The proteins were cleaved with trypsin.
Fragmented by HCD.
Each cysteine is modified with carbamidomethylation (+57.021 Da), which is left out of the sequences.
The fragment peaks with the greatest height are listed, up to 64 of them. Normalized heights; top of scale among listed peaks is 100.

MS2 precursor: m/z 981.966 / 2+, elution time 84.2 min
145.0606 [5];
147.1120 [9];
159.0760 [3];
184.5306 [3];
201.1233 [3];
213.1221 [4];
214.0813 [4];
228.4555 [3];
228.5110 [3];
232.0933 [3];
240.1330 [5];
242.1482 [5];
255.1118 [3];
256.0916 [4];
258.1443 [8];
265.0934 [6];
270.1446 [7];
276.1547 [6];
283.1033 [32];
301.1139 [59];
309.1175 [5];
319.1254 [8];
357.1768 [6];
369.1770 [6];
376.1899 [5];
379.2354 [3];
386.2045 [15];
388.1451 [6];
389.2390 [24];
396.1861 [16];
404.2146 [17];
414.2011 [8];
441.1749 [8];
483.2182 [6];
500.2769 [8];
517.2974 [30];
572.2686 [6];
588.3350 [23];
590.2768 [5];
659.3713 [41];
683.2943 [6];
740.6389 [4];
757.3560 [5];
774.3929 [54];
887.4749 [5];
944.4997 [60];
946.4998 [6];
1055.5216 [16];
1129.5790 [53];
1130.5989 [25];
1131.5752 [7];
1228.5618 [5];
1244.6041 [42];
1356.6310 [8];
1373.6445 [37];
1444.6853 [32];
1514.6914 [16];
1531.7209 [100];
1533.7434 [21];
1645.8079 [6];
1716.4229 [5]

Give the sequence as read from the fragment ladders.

Precursor m/z 981.966, charge 2+, neutral mass 1961.917 Da.

The y ladder begins at 19.018 (water plus a proton) and is read from the C-terminus:
y1 147.1120: +128.0942 = K
y2 276.1547: +129.0427 = E
y3 389.2390: +113.0843 = L/I
y4 517.2974: +128.0584 = Q
y5 588.3350: +71.0376 = A
y6 659.3713: +71.0363 = A
y7 774.3929: +115.0216 = D
y8 887.4749: +113.0820 = L/I
y9 944.4997: +57.0248 = G
y11 1129.5790: +185.0793 = a gap that may be A + N, or G + Q (this step gives no order)
y12 1244.6041: +115.0251 = a gap consistent with D
y13 1373.6445: +129.0404 = E
y14 1444.6853: +71.0408 = A
y15 1531.7209: +87.0356 = S
Last y ion to whole peptide (MH+): 431.20 = unidentified residues

b series, reading in from the N-terminus, initial value a proton (1.007):
b2 145.0606: +144.0533 = a gap that may be G + S (this step gives no order)
b3 232.0933: +87.0327 = S
b4 319.1254: +87.0321 = S
b ion 590.2768: +271.1514 = unidentified residues

Given the precursor mass, the b ion at 319.1254 and the y ion at 1531.7209 break bonds that are 113.09 apart: L/I

Putting the steps together: [144.0533]SSLSAE[115.0251][185.0793]GLDAAQLEK. This is not a full sequence. Leu and Ile weigh the same, so both are written L.

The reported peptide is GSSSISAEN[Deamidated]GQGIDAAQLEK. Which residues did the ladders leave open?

Gap 144.0533 -> GS (144.053)
Gap 115.0251 -> N[Deamidated] (115.027)
Gap 185.0793 -> GQ (185.080)
Its calculated mass is 1961.918 Da, and the precursor gives 1961.917.

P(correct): 99%
Matched peaks: 1531.72 is y15, 944.50 is y9, 301.11 is b4-H2O, 774.39 is y7, 1129.58 is y11, 1244.60 is y12, 659.37 is y6, 1373.64 is y13, 1444.69 is y14, 517.30 is y4, 389.24 is y3, 588.34 is y5, 1055.52 is y10-NH3, 1514.69 is y15-NH3, 147.11 is y1, 258.14 is y2-H2O, 1356.63 is y13-NH3, 319.13 is b4, 414.20 is b5-H2O, 500.28 is y4-NH3, 572.27 is b7-H2O, 276.15 is y2, 357.18 is int GIDA, 757.36 is y15-H2O(2+), 590.28 is b7, 887.47 is y8, 145.06 is b2, 242.15 is int QL, 214.08 is b3-H2O, 201.12 is int SI, 159.08 is int SA, 232.09 is b3